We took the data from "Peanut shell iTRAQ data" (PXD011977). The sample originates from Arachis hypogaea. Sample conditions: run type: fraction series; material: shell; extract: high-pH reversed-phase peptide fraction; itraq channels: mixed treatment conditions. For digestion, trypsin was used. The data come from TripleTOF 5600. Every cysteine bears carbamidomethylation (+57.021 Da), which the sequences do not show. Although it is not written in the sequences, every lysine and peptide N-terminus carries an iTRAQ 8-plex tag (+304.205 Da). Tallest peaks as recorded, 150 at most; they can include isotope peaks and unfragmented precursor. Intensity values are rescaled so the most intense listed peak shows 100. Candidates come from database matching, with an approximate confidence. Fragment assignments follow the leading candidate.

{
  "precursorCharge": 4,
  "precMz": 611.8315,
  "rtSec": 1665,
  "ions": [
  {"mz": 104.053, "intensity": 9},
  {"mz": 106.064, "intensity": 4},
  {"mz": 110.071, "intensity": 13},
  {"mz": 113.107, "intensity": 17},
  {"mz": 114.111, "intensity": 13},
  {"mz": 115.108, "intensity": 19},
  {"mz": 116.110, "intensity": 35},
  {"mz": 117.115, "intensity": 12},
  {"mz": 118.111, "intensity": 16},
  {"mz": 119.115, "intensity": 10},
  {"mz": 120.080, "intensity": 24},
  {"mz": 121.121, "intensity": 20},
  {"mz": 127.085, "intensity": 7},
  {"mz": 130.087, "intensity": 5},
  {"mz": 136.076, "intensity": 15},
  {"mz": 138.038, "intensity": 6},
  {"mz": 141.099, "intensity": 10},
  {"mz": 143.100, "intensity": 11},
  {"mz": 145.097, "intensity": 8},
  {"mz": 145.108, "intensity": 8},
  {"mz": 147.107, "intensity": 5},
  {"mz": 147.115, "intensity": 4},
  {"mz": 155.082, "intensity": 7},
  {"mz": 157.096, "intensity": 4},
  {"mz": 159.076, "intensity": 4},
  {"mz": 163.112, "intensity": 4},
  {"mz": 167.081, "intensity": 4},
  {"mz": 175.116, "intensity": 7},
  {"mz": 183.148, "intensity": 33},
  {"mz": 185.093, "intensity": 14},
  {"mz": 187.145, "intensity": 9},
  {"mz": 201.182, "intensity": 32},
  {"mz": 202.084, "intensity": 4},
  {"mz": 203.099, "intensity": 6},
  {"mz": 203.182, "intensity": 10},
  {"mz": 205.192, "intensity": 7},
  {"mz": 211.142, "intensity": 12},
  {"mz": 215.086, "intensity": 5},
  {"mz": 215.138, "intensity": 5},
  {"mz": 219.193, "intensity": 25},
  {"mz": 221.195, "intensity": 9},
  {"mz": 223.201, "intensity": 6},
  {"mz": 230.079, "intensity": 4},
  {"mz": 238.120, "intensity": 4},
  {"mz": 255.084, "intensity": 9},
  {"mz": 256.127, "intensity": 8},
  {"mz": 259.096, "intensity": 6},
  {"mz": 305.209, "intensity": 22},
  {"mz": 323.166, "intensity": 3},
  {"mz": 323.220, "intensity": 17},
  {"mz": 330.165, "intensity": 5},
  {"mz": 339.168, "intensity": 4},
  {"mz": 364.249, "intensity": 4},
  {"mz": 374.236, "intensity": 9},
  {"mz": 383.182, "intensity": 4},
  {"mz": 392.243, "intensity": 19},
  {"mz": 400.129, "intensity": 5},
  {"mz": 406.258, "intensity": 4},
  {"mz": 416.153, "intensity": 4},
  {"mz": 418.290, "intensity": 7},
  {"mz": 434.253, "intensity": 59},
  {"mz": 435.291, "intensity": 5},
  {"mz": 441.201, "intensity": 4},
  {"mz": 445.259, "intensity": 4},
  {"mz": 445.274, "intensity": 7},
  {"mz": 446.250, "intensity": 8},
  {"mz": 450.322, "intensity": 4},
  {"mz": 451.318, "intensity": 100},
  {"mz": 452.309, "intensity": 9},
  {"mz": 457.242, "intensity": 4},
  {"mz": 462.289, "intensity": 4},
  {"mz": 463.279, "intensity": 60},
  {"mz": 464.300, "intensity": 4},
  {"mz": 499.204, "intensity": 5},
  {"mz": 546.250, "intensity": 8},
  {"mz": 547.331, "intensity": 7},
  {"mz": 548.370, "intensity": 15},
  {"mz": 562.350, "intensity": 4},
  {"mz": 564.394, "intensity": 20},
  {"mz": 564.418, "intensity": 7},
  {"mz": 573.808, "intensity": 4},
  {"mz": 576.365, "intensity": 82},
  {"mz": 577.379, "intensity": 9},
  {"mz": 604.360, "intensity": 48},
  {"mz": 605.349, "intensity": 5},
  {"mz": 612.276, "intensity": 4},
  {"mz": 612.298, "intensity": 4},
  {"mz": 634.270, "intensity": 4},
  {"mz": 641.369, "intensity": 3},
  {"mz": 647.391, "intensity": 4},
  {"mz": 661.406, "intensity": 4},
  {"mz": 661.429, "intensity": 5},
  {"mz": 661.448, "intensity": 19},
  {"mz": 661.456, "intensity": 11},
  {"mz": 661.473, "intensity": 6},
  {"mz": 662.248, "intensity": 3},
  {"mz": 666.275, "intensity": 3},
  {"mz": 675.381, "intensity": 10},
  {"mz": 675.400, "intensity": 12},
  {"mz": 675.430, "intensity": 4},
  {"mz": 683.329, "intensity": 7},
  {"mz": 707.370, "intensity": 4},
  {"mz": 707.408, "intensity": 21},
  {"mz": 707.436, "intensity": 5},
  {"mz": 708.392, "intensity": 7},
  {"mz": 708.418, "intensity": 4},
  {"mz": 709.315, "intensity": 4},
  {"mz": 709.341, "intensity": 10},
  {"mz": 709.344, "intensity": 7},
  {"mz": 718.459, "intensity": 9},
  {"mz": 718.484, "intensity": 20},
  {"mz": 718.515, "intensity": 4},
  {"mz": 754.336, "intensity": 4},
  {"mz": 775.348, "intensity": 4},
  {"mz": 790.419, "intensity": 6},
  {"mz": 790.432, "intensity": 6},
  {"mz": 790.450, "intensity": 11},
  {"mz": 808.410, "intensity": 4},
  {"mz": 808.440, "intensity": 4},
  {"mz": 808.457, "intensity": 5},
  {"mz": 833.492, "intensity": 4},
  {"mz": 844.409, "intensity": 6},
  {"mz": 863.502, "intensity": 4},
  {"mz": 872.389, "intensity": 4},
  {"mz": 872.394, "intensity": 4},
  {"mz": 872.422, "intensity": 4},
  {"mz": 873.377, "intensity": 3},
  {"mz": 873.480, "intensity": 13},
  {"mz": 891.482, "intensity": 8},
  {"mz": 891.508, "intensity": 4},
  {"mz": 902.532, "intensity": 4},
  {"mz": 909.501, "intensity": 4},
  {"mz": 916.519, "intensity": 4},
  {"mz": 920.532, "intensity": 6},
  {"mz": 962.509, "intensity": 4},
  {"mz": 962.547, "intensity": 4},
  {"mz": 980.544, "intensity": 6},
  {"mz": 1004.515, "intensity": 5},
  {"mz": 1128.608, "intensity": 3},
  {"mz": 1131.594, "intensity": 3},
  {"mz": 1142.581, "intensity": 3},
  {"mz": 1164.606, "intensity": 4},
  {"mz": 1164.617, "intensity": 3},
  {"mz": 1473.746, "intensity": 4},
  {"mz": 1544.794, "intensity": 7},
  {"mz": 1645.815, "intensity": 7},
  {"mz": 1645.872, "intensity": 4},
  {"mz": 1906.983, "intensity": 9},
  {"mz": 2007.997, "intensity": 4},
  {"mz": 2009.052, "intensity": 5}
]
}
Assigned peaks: 104.053 (immonium M), 113.107 (reporter ion), 114.111 (reporter ion), 115.108 (reporter ion), 116.110 (reporter ion), 117.115 (reporter ion), 118.111 (reporter ion), 119.115 (reporter ion), 121.121 (reporter ion), 330.165 (TLD internal), 364.249 (a1), 392.243 (b1), 435.291 (a2), 445.274 (b2-H2O), 451.318 (y1), 463.279 (b2), 548.370 (a3), 564.394 (y2), 576.365 (b3), 661.456 (y3), 707.408 (b4), 708.418 (b4 isotope), 718.484 (y4), 790.450 (b5-H2O), 808.457 (b5), 833.492 (y5), 891.482 (b6-H2O), 902.532 (y6-H2O), 909.501 (b6), 920.532 (y6), 962.547 (b7-H2O), 980.544 (b7), 1131.594 (y8-H2O), 1164.606 (b9-H2O)
Proposed sequence: SAIMTTATTLDNSN[Deamidated]GPIK (0.98)
Theoretical neutral mass: 2443.3090 Da | Intensity explained: 39% | Bond coverage: 13 of 17 | Neutral mass: 2443.297 Da